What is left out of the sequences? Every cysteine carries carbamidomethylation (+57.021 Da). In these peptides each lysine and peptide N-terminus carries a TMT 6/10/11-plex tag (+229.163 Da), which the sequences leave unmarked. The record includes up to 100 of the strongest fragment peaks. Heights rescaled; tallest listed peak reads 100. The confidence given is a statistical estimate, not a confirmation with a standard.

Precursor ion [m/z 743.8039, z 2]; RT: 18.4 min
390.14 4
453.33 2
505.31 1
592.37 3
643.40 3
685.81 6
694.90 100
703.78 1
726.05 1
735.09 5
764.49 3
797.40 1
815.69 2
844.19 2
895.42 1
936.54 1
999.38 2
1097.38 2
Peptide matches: {"PGS[Phospho]GDGDSDQSR": "80%", "another sequence or form": "20%"}
Precursor neutral mass: 1485.593 Da
Explained peaks:
y3: 390.14
b3-H3PO4: 453.33
y4: 505.31
y5: 592.37
prec-H3PO4^2: 694.90
prec-H2O^2: 735.09
y7: 764.49
b7-H3PO4: 797.40
b7: 895.42
b9-H3PO4: 999.38

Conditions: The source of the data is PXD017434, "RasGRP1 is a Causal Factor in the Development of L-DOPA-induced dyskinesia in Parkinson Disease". Organism of origin: Mus musculus. Recorded for this sample: material: striatum; treatment: L-DOPA; extract: phosphopeptide enrichment (Fe-NTA). Peptides were generated by digestion with trypsin. The mass spectrometer used was Orbitrap Fusion, with CID as the fragmentation method. Fragment masses are of low resolution, good to about 0.5 m/z.